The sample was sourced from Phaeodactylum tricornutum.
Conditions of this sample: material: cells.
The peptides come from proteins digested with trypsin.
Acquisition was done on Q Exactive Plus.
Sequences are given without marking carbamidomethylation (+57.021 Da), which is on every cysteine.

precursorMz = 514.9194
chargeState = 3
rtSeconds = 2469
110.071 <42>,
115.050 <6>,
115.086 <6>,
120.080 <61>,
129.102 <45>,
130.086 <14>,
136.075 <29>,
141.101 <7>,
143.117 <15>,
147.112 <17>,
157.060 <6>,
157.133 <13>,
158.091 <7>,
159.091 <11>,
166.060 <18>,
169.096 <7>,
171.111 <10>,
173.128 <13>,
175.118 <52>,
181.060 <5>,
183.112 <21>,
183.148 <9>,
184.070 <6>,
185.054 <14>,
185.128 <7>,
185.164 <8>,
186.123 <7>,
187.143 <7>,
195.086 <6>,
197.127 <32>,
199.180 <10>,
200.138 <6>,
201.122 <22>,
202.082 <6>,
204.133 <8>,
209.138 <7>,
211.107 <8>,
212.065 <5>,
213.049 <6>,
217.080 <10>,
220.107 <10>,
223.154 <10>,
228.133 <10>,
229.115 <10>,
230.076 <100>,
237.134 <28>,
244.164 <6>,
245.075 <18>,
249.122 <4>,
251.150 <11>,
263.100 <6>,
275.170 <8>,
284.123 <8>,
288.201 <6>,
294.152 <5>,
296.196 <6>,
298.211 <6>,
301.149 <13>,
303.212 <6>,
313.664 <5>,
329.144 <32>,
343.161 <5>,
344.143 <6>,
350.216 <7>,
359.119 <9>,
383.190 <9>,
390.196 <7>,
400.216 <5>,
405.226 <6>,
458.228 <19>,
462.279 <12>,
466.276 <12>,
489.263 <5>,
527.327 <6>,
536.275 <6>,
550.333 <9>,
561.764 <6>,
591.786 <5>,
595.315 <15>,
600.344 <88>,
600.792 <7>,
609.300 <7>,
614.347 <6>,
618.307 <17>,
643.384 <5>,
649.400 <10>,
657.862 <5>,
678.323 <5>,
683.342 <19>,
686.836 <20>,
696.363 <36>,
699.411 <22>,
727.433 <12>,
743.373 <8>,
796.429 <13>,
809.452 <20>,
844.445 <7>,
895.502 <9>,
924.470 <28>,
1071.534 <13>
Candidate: LNDEFDLTEYKR, probability 99%
Elemental formula: C68H103N17O24; Monoisotopic mass: 1541.7362 Da; Precursor mass error: +0.1 ppm; Bond coverage: 10 of 11; Measured neutral mass: 1541.736 Da; Order taken from the database: L1-N2
Fragment matches:
m/z 120.080: imm. F
m/z 175.118: y1
m/z 696.363: y5
m/z 136.075: imm. Y
m/z 924.470: y7
m/z 809.452: y6
m/z 595.315: y4
m/z 1071.534: y8
m/z 466.276: y3
m/z 228.133: b2
m/z 359.119: internal NDE
m/z 211.107: b2-NH3
m/z 158.091: y1-NH3
m/z 600.792: y9++
m/z 200.138: a2
m/z 536.275: y8++
m/z 405.226: y6++
m/z 303.212: y2
m/z 591.786: y9-H2O++
m/z 343.161: b3